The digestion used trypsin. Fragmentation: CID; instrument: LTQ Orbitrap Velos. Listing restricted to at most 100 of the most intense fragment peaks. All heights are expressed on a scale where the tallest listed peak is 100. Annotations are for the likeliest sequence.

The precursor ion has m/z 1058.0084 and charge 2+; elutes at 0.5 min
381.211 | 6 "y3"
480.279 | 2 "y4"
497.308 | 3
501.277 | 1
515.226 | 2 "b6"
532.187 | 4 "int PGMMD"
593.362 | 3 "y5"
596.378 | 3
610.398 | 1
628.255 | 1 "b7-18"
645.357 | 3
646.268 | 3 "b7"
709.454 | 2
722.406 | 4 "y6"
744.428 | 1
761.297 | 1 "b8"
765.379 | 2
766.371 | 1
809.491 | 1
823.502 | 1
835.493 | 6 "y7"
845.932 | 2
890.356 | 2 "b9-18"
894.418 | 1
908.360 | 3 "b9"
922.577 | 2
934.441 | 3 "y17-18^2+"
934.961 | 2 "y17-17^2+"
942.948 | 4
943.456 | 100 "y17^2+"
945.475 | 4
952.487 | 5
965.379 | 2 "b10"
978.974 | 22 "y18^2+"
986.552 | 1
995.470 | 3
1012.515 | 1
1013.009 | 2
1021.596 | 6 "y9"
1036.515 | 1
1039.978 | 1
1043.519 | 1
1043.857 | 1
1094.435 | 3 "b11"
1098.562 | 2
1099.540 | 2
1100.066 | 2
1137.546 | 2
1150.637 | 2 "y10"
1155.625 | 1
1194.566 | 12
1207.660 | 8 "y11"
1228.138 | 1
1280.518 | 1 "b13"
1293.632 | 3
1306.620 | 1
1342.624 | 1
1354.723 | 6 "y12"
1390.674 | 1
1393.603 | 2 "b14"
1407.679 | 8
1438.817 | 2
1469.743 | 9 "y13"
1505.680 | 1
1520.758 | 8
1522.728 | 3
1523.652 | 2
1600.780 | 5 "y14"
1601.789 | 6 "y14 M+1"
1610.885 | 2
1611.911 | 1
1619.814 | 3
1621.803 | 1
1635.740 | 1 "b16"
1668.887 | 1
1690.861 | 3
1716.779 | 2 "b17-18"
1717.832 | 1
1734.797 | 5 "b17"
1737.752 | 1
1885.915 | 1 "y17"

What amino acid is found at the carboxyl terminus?
That is lysine (K).

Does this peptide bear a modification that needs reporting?
Yes, it is modified: deamidation on Q15.

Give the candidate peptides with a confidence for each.
* SAAPGMMDFGESVLQ(deam)LVSFK: 0.99

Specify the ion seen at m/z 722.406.
The identity of the m/z 722.406 peak is y6: the last 6 residues (QLVSFK), charge 1+.